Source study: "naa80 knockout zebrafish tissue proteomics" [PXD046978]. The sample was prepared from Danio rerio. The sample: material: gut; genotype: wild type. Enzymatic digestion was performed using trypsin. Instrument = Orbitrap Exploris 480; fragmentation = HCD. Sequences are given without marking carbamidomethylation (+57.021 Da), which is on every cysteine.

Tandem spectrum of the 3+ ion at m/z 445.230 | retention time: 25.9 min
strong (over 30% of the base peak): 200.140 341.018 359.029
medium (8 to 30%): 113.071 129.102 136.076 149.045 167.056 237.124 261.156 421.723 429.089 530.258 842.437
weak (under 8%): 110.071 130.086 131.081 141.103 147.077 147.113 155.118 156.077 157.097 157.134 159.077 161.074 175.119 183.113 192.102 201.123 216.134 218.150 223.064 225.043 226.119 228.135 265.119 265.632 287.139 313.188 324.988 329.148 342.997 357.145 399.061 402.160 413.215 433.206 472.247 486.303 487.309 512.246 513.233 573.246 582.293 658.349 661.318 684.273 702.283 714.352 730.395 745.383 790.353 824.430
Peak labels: {"129.10": "y1-H2O", "130.09": "y1-NH3", "131.08": "y2^2+", "136.08": "immonium Y", "147.11": "y1", "200.14": "a2", "228.14": "b2", "261.16": "y2", "265.63": "y5^2+", "313.19": "int PSK", "421.72": "y8^2+", "433.21": "y4", "472.25": "y9^2+", "512.25": "y5-H2O", "513.23": "y5-NH3", "530.26": "y5", "582.29": "int PSKPGD", "658.35": "y6", "745.38": "y7", "824.43": "y8-H2O", "842.44": "y8"}
Best match: NIYTPSKPGDNK - almost certain
Formula: C58H92N16O20
Monoisotopic mass: 1332.6674 Da
From protein: Uncharacterized protein ces2b (ces2b, A0A8M9PZ17)
Location: 649-660
Protein's organism: Danio rerio
Specificity: one end was not made by the enzyme
Order not shown by the fragments: N1-I2, G9-D10